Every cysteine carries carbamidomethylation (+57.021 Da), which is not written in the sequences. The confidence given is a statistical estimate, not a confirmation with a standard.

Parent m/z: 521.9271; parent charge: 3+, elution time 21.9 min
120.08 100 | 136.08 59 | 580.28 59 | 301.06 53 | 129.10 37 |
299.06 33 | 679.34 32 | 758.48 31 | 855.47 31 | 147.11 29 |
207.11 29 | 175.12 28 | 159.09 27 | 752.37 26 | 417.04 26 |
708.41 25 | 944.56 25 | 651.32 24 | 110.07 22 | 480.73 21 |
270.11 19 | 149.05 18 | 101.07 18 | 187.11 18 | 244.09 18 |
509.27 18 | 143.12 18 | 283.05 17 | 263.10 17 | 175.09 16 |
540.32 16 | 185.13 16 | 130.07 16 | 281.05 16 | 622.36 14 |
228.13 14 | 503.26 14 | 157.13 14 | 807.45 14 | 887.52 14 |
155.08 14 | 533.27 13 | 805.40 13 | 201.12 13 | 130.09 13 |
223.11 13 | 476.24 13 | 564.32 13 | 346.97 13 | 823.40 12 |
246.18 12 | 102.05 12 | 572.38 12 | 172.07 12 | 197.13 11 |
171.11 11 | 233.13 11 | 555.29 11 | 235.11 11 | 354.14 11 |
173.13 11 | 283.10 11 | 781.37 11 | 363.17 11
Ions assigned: a1 101.07 | imm F 120.08 | imm W 159.09 | y1 175.12 | b3-NH3 283.10 | b4-NH3 354.14 | b6 555.29 | y6 580.28 | y7 651.32 | y8 752.37 | y9-H2O 805.40 | y9 823.40
Call: QGNALAWATAGGSGFR, probability 0.90
Mods: none
Calculated mass: 1562.7590 Da
Precursor error: +0.3 ppm
Backbone bonds with an ion: 6 of 15
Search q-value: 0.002
Protein: Small ribosomal subunit protein uS11 (rpsK, P66367)
Protein's organism: Vibrio cholerae
Stretches of unproven order: Q1-A6, G11-F15

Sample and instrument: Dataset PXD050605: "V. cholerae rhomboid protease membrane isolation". Organism(s): Vibrio cholerae O1 biovar El Tor str. N16961. Conditions of this sample: strain: N16961; material: membrane fraction; fraction: gel band 10. Digest: trypsin. Tandem mass spectra were obtained on Orbitrap Fusion Lumos.